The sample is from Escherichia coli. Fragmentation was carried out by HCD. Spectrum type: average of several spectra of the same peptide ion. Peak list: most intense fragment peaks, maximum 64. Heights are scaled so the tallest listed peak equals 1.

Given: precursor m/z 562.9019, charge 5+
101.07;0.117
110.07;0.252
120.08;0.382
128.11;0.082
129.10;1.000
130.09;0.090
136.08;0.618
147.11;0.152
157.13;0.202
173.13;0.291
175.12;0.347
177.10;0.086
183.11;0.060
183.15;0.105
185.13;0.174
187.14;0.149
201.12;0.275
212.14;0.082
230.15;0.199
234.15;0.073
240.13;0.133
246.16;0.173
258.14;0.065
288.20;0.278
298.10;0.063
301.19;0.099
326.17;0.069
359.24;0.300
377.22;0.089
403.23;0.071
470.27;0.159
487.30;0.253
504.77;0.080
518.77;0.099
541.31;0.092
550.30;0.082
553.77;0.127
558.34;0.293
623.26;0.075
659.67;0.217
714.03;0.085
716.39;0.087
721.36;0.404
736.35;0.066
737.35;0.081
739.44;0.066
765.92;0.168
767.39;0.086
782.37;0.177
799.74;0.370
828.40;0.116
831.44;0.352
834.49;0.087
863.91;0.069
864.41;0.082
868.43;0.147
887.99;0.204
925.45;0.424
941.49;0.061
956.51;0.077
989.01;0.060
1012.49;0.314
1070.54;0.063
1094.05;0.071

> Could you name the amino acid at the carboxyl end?
Arginine (R).

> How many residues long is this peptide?
24 residues in total.

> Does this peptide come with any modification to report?
Affirmative: carbamidomethylation on C8.

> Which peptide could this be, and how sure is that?
LATKPLDC[Carbamidomethyl]HLMVTRPQDYIAQLAR - 99%

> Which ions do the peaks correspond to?
136.08 imm. Y
799.74 y20 3+
831.44 y14 2+
175.12 y1
359.24 y3
558.34 y5
173.13 VT-CO internal
201.12 VT internal
487.30 y4
110.07 imm. H
659.67 b17 3+
887.99 y15 2+
157.13 a2
230.15 TK internal
185.13 b2
246.16 y2
765.92 y13 2+
470.27 y4-NH3
101.07 imm. Q
301.19 ATK internal
518.77 b9 2+
541.31 y5-NH3
834.49 y7
716.39 y12 2+
767.39 y19 3+
714.03 b18 3+
212.14 TK-H2O internal
956.51 y16 2+
623.26 PLDC[Carbamidomethyl]H internal
1094.05 y18 2+
326.17 PLD internal
736.35 PLDC[Carbamidomethyl]HL internal
739.44 b7
298.10 C[Carbamidomethyl]H internal
1070.54 b18 2+
183.11 VT-H2O internal
989.01 b17 2+

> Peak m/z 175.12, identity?
The ion y1 accounts for m/z 175.12: the last residue (R), charge 1+.